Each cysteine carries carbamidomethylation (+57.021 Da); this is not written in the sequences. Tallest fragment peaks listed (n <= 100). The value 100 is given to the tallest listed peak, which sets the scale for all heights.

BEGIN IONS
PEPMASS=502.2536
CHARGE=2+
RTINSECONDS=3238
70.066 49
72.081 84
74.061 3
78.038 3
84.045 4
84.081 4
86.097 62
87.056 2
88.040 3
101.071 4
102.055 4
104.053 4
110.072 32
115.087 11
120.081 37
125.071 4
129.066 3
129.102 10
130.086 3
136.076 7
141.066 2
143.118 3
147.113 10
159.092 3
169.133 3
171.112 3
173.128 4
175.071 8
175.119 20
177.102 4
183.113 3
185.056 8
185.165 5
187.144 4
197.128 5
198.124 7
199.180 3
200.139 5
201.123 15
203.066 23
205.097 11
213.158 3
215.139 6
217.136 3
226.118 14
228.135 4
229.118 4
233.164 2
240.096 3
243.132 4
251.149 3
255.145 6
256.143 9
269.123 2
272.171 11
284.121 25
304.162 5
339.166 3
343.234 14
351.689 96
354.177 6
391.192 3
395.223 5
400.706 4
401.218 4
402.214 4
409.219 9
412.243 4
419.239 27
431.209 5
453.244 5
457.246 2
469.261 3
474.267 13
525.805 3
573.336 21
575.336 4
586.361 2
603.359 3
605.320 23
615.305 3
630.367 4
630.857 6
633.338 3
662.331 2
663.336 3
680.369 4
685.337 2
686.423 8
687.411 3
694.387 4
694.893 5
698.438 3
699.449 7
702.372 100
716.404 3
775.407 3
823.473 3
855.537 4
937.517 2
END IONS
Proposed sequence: DSVPWFPR 99%
Mods: none
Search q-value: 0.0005
From protein: phenylalanine 4-monooxygenase (PSYICH_LOCUS2991, A0A9P0G8Q8)
Position in protein: 127-134
Organism: Psylliodes chrysocephalus
Measured neutral mass: 1002.493 Da
Peak assignments: 702.372 = y5, 351.689 = y5^2, 72.081 = imm V, 70.066 = imm P, 120.081 = imm F, 419.239 = y3, 284.121 = b3-H2O, 605.320 = y4, 203.066 = b2, 175.119 = y1, 272.171 = y2, 175.071 = a2, 185.056 = b2-H2O, 255.145 = y2-NH3, 197.128 = int. VP, 431.209 = int. PWF, 402.214 = y3-NH3, 159.092 = imm W, 169.133 = int. VP-CO, 88.040 = a1

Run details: Species of origin: Psylliodes chrysocephalus. Sample details: material: whole body, adult females (pool of 4). Cleavage enzyme: trypsin. Data were collected with HCD fragmentation on Q Exactive.